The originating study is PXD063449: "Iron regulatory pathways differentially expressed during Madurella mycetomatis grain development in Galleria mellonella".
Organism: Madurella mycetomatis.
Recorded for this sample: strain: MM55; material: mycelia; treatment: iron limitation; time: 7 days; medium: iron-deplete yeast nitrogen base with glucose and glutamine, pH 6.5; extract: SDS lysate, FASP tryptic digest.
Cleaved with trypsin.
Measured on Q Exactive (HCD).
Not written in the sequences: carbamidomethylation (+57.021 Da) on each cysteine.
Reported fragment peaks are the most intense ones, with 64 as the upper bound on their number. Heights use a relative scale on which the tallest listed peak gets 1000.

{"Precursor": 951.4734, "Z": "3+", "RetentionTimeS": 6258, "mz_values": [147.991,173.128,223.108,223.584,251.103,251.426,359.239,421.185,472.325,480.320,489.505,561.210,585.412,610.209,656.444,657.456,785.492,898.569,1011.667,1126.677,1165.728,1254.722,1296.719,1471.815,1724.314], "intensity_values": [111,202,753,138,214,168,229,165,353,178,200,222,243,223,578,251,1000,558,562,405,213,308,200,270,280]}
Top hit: SYLDDEGDSVSITTDQDLLEAIIIAR - 0.90
Mods: none; Mass error: +0.3 ppm; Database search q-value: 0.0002
Identified fragments: y7 (785.492), a2 (223.108), y6 (656.444), y9 (1011.667), y8 (898.569), y10 (1126.677), y4 (472.325), y11 (1254.722), y5 (585.412), y3 (359.239), b2 (251.103)